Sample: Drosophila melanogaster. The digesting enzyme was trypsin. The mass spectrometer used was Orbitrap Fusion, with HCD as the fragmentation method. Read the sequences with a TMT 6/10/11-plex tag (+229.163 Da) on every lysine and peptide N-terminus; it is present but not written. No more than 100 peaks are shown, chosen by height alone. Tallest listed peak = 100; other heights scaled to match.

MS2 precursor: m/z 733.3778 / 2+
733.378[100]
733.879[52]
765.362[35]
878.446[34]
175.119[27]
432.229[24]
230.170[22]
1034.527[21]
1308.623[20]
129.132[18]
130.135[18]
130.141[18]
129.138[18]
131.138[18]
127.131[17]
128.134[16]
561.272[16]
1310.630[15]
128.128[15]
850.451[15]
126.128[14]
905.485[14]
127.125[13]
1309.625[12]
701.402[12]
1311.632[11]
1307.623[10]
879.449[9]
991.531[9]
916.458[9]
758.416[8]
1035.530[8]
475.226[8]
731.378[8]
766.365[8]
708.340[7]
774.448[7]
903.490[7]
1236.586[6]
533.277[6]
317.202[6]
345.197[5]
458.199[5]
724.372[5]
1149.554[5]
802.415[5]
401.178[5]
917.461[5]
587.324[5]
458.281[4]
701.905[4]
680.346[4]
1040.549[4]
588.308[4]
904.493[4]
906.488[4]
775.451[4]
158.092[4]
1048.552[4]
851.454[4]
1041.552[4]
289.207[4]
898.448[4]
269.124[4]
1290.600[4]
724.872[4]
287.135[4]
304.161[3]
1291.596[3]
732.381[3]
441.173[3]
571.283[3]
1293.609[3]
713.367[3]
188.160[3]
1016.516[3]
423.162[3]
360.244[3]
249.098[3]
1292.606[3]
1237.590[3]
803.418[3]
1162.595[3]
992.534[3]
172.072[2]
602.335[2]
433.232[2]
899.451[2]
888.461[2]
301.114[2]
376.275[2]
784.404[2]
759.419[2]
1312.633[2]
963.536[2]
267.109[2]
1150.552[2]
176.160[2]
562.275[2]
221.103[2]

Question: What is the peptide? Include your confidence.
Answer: SDEFGLIGNER
Reliability: 99%

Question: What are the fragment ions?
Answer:
y1: 175.119
y2: 304.161
y4: 475.226
y5: 588.308
y7: 758.416
y8: 905.485
y9: 1034.527
y10: 1149.554
b1: 317.202
b2: 432.229
b3: 561.272
b4: 708.340
b5: 765.362
b6: 878.446
b7: 991.531
b8: 1048.552
b9: 1162.595
y1-NH3: 158.092
y2-NH3: 287.135
y3-NH3: 401.178
y4-NH3: 458.199
y5-NH3: 571.283
y8-NH3: 888.461
y9-H2O: 1016.516
a1: 289.207
a3: 533.277
a4: 680.346
a6: 850.451
a7: 963.536
prec-H2O²⁺: 724.372
prec²⁺: 733.378
internal GN: 172.072
internal GNE: 301.114
intact tag: 230.170
reporter ion: 126.128
reporter ion: 127.125
reporter ion: 127.131
reporter ion: 128.128
reporter ion: 128.134
reporter ion: 129.132
reporter ion: 129.138
reporter ion: 130.135
reporter ion: 130.141
reporter ion: 131.138
b2+i: 433.232
b3+i: 562.275
prec-H2O²⁺+i: 724.872
prec²⁺+i: 733.879
y7+i: 759.419
b5+i: 766.365
a6+i: 851.454
b6+i: 879.449
y8+i: 906.488
b7+i: 992.534
y9+i: 1035.530
y10+i: 1150.552

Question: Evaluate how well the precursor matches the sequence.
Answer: Calculated m/z: 733.3779; error: -0.1 ppm.

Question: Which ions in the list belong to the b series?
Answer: b1, b2, b3, b4, b5, b6, b7, b8 and b9.